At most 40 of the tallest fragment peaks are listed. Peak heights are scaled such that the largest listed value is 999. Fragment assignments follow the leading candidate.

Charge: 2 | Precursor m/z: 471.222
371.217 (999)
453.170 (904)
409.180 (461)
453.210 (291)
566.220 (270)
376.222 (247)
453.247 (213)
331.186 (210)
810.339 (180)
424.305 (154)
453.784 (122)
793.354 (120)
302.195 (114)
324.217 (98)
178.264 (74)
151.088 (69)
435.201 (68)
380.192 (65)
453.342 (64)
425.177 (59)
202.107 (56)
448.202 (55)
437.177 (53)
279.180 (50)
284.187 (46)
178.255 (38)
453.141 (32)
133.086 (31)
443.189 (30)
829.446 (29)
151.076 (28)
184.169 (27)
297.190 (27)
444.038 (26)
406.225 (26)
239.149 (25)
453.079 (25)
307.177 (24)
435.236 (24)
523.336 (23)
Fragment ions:
y3 +PFL: 376.222
b5: 437.177
b6 +E: 566.220
b8 +PF: 810.339
a5: 409.180
Sequence: [-17.0265]-QPNGGEPFL (90%)
Formula: C43H60N10O14
Calculated mass: 940.4290 Da
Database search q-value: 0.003
From protein: Uridine-cytidine kinase 2 (UCK2, Q9BZX2)
Taxon: Homo sapiens
Precursor neutral mass: 940.429 Da

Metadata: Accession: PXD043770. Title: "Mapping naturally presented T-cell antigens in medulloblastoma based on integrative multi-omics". The sample comes from Homo sapiens. Experimental condition: material: brain tumor tissue; clinical group: medulloblastoma; extract: HLA class I immunoprecipitation (W6/32). Prep note: protease digestion skipped. Spectra were acquired by CID fragmentation; the instrument was Orbitrap Fusion Lumos.